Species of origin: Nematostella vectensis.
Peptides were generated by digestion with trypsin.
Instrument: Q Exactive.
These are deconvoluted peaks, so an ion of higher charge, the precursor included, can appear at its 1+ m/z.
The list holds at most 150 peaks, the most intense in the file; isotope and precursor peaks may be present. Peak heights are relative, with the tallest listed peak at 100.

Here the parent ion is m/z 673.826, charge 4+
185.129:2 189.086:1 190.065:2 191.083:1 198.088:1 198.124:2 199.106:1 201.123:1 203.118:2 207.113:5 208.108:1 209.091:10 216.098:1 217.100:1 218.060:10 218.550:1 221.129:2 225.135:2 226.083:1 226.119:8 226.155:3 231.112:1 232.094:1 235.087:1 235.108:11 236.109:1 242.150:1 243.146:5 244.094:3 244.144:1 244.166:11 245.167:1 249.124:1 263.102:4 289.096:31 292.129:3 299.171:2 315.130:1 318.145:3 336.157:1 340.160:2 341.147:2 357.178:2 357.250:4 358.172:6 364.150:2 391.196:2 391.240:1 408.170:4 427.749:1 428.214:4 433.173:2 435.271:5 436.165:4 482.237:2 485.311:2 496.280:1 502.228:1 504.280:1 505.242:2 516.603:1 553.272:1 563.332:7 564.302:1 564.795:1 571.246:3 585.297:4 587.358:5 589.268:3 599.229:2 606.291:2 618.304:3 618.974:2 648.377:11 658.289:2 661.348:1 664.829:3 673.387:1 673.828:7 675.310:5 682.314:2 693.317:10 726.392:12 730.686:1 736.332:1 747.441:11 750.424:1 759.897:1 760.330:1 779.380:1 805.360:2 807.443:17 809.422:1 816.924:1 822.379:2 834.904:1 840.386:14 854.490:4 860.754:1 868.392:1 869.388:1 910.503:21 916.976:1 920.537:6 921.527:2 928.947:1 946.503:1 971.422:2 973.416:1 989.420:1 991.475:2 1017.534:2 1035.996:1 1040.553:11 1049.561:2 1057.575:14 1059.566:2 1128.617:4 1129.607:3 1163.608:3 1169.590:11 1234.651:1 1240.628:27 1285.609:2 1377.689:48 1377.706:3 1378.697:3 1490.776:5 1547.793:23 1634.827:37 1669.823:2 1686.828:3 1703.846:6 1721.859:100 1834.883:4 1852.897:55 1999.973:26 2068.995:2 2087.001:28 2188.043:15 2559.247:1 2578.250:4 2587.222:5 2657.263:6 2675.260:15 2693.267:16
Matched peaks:
- 435.27: y(3)+
- 563.33: y(4)+
- 726.39: y(5)+
- 854.49: y(6)+
- 427.75: y(6)++
- 1040.55: y(8)+
- 1169.59: y(9)+
- 585.30: y(9)++
- 1240.63: y(10)+
- 1377.69: y(11)+
- 1490.78: y(12)+
- 1547.79: y(13)+
- 516.60: y(13)+++
- 1634.83: y(14)+
- 1721.86: y(15)+
- 1852.90: y(16)+
- 618.30: y(16)+++
- 1999.97: y(17)+
- 2087.00: y(18)+
- 2188.04: y(19)+
- 2578.25: y(22)+
- 243.15: b(2)+
- 358.17: b(3)+
- 505.24: b(4)+
- 606.29: b(5)+
- 693.32: b(6)+
- 840.39: b(7)+
- 971.42: b(8)+
- 1703.85: y(15)-H2O+
- 1834.88: y(16)-H2O+
- 991.48: y(17)-H2O++
- 2069.00: y(18)-H2O+
- 225.14: b(2)-H2O+
- 226.12: b(2)-NH3+
- 340.16: b(3)-H2O+
- 341.15: b(3)-NH3+
- 589.27: b(5)-NH3+
- 822.38: b(7)-H2O+
- 673.83: p++++
- 189.09: int(TS)
- 207.11: int(SF-CO)
- 221.13: int(FT-CO)
- 231.11: int(FT-H2O)
- 232.09: int(SSG)
- 235.11: int(SF)
- 249.12: int(FT)
- 263.10: int(DF)
- 292.13: int(YQ)
- 318.15: int(FTS-H2O)
- 336.16: int(FTS)
- 364.15: int(DFT)
- 391.20: int(KDF)
- 236.11: int(SF) 13C
- 1378.70: y(11)+ 13C
Proposed peptide: NKDFTSFMSSGIHAEGEKYQFLR (prob. 99%)
Modified residues: none; Matched intensity: 64%; Organism: Nematostella vectensis; Observed mass: 2691.275 Da; Order taken from the database: G16-E17, F21-R23